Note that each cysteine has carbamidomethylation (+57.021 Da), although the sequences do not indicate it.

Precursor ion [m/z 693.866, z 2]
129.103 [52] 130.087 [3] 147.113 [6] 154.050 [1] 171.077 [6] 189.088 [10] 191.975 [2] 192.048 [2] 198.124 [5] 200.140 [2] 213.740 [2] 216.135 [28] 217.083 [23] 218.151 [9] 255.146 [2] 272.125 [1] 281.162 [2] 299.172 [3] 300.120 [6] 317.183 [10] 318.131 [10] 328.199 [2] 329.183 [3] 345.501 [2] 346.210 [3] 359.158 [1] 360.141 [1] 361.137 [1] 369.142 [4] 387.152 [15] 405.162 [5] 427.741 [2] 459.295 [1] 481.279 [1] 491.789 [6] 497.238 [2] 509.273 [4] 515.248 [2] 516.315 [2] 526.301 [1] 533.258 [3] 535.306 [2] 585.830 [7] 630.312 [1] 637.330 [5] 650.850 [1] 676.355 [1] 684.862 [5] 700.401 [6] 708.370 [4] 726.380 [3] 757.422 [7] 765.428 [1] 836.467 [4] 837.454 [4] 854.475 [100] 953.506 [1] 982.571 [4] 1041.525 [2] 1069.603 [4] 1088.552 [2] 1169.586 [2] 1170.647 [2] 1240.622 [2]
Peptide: SETSKPGPSGLQAK [confident, 99%]
PTMs: none
Chemical formula: C58H99N17O22
Theoretical neutral mass: 1385.7151 Da
Matched intensity: 88%
Backbone bonds with an ion: 11 of 13
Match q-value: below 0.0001
Source protein: E3 ubiquitin-protein ligase TRIP12 (TRIP12, Q14669)
Observed mass: 1385.717 Da
Fragment matches: 129.103: y1-H2O, 130.087: y1-NH3, 147.113: y1, 189.088: a2, 198.124: int(SK-H2O), 200.140: y2-H2O, 216.135: int(SK), 217.083: b2, 218.151: y2, 299.172: int(GLQ), 300.120: b3-H2O, 317.183: int(TSK), 318.131: b3, 328.199: y3-H2O, 329.183: y3-NH3, 346.210: y3, 387.152: b4-H2O, 405.162: b4, 427.741: y9++, 459.295: y4, 491.789: y10++, 509.273: int(PGPSGL), 515.248: b5-H2O, 516.315: y5, 526.301: y11-H2O++, 533.258: b5, 535.306: y11++, 585.830: y12++, 630.312: b6, 684.862: parent-H2O++, 700.401: y7, 757.422: y8, 836.467: y9-H2O, 837.454: y9-NH3, 854.475: y9, 982.571: y10, 1041.525: b11, 1069.603: y11, 1169.586: b12, 1170.647: y12, 1240.622: b13

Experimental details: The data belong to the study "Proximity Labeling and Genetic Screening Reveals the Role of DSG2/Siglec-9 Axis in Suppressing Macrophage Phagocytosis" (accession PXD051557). Source organism: Homo sapiens. Recorded for this sample: strain: A375 melanoma cell line; material: cells; extract: streptavidin enrichment of biotinylated proteins. Protein digestion was performed with trypsin. The instrument was Q Exactive, and the fragmentation method was HCD.